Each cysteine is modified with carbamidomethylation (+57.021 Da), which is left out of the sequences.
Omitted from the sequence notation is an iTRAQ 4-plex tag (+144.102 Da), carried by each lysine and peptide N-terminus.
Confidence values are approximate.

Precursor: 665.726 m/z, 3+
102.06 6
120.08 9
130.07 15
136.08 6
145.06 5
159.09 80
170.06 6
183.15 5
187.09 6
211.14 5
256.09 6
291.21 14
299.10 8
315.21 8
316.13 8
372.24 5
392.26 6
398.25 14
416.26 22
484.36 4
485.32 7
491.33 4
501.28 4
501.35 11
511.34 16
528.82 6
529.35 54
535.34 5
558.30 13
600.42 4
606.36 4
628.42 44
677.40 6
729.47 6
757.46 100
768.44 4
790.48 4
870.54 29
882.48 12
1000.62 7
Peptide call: EGGLGPLNIPLLADVTK (0.90)
Mods: only the fixed ones | Monoisotopic mass: 1994.1656 Da | Matched intensity: 15% | Backbone bonds with an ion: 11 of 16 | From protein: Peroxiredoxin-2 (Prdx2, Q61171) | Residues: 93-109
Fragment ions:
291.21 → y1
558.30 → b5
882.48 → b8
1000.62 → y8
102.06 → imm. E
392.26 → y2
677.40 → y5
501.28 → b4
491.33 → y3
790.48 → y6
768.44 → b7
606.36 → y4

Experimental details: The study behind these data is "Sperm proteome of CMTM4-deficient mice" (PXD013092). The sample derives from Mus musculus. Recorded for this sample: material: sperm; itraq mix: Cmtm4 knockout and wild type. Proteins were digested with trypsin. Acquisition was done on Q Exactive.